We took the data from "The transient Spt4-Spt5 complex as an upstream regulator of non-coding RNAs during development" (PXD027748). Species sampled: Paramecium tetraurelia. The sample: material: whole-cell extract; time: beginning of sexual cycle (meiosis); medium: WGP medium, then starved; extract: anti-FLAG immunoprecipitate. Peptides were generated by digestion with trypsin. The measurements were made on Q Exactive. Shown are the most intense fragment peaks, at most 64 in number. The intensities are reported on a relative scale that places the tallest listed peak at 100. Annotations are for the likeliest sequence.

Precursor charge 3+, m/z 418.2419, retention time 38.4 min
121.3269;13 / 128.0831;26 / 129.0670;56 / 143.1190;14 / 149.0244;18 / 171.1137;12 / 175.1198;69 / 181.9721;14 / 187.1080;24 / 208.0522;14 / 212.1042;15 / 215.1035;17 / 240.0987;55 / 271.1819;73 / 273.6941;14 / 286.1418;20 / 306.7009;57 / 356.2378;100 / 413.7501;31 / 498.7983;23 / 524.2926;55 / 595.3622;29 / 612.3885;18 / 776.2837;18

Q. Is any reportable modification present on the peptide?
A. No modifications to list.

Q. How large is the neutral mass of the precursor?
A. A neutral mass of 1251.704 Da follows from (m/z − 1.00728) × 3.

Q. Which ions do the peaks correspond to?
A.
y1+ +R	175.1198
y4++ +PIR	271.1819
y5+ +A	612.3885
y5++	306.7009
y6++ +V	356.2378
y7++ +D	413.7501
y9++ +AV	498.7983
y5-NH3+	595.3622
b2-NH3+	240.0987
internal AV-CO	143.1190
internal AV	171.1137
internal VD-CO	187.1080
internal VD	215.1035
internal AVD	286.1418

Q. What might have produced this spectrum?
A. QQAVDVAPIRR, almost certain, 99%

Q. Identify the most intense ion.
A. The ion y6++ accounts for m/z 356.2378: the last 6 residues (VAPIRR), charge 2+.

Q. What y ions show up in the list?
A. y1, y4, y5, y6, y7 and y9.